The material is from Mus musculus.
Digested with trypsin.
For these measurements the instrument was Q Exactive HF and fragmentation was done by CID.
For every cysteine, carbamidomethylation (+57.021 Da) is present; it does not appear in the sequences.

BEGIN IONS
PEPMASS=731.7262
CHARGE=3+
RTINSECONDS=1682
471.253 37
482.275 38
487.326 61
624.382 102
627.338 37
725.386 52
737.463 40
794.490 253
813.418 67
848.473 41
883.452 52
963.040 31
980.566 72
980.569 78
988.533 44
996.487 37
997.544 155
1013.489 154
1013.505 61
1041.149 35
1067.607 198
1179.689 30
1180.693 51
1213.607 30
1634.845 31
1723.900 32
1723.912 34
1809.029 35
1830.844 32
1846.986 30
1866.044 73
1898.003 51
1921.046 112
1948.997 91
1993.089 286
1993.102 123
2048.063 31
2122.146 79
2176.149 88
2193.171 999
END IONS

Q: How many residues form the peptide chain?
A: Number of residues: 20.

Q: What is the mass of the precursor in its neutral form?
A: In daltons, 2192.157, from (m/z − 1.00728) × 3.

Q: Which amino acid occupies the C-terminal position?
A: K (lysine).

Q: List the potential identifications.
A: AEAGGLKEQELSWGLHQIVK, near certain, 99%

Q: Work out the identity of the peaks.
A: 482.275 is y8-NH3++; 487.326 is y4; 624.382 is y5; 627.338 is b7; 737.463 is y6; 794.490 is y7; 980.569 is y8; 988.533 is y18-NH3++; 1013.489 is b10; 1067.607 is y9; 1180.693 is y10; 1213.607 is b12; 1846.986 is y16-H2O; 1993.089 is y18; 2122.146 is y19; 2193.171 is precursor

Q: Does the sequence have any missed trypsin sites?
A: Yes, 1: after K7.

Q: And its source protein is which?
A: N-terminal kinase-like protein (Scyl1, Q9EQC5), residues 107 to 126.

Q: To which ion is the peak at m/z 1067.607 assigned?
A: m/z: 1067.607 | Ion: y9 | Description: the last 9 residues (SWGLHQIVK), charge 1+

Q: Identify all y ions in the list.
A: y4, y5, y6, y7, y8, y9, y10, y18 and y19.